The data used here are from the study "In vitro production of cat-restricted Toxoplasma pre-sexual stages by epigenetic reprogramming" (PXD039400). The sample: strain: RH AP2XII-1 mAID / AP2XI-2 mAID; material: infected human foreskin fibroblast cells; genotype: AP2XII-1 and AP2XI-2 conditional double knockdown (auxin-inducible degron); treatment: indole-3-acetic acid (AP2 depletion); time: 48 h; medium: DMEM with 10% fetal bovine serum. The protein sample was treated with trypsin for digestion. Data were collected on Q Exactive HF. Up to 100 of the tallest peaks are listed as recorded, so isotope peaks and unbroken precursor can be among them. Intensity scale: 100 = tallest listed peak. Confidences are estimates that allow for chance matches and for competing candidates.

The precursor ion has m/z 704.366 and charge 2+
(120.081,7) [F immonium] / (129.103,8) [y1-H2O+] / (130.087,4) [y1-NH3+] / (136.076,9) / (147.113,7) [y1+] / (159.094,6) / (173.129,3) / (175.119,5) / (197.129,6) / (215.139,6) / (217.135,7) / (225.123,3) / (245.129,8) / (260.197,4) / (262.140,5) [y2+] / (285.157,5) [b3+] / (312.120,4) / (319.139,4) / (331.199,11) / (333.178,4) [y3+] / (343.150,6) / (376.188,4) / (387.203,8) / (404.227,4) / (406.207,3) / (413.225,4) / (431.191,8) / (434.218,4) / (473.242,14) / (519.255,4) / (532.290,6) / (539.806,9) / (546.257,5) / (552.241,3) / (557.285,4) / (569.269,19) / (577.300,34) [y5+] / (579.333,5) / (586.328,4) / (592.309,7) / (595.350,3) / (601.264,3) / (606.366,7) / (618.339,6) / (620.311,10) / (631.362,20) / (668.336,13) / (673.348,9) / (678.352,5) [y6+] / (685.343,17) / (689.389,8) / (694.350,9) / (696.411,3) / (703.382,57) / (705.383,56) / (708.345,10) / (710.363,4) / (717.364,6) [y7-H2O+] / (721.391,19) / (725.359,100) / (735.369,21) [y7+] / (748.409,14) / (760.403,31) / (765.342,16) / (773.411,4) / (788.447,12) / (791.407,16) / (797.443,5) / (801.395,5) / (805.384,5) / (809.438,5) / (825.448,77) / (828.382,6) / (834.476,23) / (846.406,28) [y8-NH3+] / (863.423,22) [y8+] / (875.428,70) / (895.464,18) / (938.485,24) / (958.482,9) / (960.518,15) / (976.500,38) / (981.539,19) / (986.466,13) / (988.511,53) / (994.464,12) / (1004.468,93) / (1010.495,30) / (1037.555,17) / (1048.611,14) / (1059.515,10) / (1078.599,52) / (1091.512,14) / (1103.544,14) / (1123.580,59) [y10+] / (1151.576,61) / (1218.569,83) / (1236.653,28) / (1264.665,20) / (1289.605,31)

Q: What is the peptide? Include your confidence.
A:
  LNGFIQGTPFADK [good]
Likely co-fragmented peptide: RVEFVEDEVDAVGVYSGSR, charge 3, m/z 705.01; its peaks: y1+ = 175.119; y4+ = 406.207; b4+ = 532.290; y5+ = 569.269; b5+ = 631.362; y6+ = 668.336; y7+ = 725.359; b6+ = 760.403; b7+ = 875.428; y9+ = 895.464; b8+ = 1004.468; y10+ = 1010.495; b9+ = 1103.544; b10+ = 1218.569; b11+ = 1289.605